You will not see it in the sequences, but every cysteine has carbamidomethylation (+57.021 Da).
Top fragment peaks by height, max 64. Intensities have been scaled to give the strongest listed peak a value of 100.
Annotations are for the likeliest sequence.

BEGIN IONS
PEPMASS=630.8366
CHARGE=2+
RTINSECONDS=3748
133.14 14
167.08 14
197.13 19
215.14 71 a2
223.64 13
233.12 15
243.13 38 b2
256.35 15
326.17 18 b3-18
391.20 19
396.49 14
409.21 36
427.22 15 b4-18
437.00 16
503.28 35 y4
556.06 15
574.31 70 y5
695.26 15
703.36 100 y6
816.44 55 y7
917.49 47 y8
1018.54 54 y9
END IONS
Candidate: ELTTLEAAAWR, probability 0.90
Molecular formula: C56H89N15O18 | Calculated monoisotopic mass: 1259.6510 Da | Precursor mass error: +6.1 ppm | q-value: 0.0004 | Neutral mass: 1259.659 Da

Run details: Sampled organism(s): Arabidopsis thaliana. Proteins were cut into peptides with trypsin. Fragmentation was carried out by HCD, with Orbitrap Exploris 480 as the instrument.